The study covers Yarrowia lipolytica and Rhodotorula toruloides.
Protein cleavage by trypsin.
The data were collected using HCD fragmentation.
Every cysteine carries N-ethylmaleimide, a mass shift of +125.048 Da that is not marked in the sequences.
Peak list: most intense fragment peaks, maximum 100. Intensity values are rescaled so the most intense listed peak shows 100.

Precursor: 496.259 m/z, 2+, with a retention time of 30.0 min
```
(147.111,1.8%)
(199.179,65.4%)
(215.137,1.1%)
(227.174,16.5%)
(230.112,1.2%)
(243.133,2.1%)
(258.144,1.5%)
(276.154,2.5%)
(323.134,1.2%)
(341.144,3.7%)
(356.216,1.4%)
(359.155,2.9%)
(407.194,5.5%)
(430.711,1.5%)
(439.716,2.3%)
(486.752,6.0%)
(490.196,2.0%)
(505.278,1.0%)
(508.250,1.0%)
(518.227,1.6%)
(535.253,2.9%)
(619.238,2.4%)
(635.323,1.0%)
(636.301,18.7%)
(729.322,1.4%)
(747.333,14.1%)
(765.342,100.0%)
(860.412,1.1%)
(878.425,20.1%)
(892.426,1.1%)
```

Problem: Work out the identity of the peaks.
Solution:
- y1, 147.11
- a2, 199.18
- int. IE-CO, 215.14
- b2, 227.17
- int. TQ, 230.11
- int. IE, 243.13
- y2-H2O, 258.14
- y2, 276.15
- int. ETQ-H2O, 341.14
- b3, 356.22
- int. ETQ, 359.16
- y3, 407.19
- y7-H2O(2+), 430.71
- y7(2+), 439.72
- int. ETQM, 490.20
- y4-NH3, 518.23
- y4, 535.25
- y5, 636.30
- y6-H2O, 747.33
- y6, 765.34
- y7-H2O, 860.41
- y7, 878.43

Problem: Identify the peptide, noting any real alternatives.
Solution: {"LIETQMEK": "99%"}